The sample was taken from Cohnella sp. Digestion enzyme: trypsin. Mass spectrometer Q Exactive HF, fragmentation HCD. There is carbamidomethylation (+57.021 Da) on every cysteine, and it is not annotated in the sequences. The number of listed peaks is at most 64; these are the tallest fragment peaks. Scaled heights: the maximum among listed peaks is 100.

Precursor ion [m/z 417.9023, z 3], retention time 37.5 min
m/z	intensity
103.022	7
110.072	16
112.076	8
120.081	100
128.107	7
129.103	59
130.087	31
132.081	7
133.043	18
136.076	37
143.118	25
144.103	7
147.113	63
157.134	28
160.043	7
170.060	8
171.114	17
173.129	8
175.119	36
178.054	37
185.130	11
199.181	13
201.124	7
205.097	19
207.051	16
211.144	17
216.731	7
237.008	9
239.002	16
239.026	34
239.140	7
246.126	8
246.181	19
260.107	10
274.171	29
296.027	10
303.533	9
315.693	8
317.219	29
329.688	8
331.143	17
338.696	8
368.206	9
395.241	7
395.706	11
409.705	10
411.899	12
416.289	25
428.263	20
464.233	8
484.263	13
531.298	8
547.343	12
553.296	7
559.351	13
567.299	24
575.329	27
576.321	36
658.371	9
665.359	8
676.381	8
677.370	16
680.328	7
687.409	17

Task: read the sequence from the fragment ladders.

At charge 3+, a precursor m/z of 417.9023 gives a neutral mass of 1250.685 Da.

Take water plus a proton (19.018) as the start and read the y series from the C-terminus:
y1 147.113: +128.095 = K
y2 246.181: +99.068 = V
y3 317.219: +71.038 = A
y4 416.289: +99.070 = V
y5 576.321: +160.032 = C(+57.02)
y6 677.370: +101.049 = T
End of the y ladder to MH+: 574.32 = an unread stretch

With a proton (1.007) as the starting point, the b ladder from the N-terminus reads:
b? 428.263: +427.256 = an unread stretch
b? 575.329: +147.066 = F
b? 676.381: +101.052 = T

That gives {427.256}FTCVAVK; these steps do not settle the rest.

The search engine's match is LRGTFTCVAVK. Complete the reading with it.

Gap 427.256 -> LRGT (427.254)
Peptide mass: 1250.681 Da (calculated).

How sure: 99%
Peak identities: [(120.081, "imm(F)"), (129.103, "y1-H2O"), (130.087, "y1-NH3"), (133.043, "imm(C(cam))"), (147.113, "y1"), (246.181, "y2"), (317.219, "y3"), (329.688, "b6-H2O++"), (331.143, "internal-CVA"), (338.696, "b6++"), (409.705, "b7-H2O++"), (411.899, "p-H2O+++"), (416.289, "y4"), (428.263, "b4"), (553.296, "b10++"), (575.329, "b5"), (576.321, "y5"), (658.371, "b6-H2O"), (676.381, "b6"), (677.370, "y6")]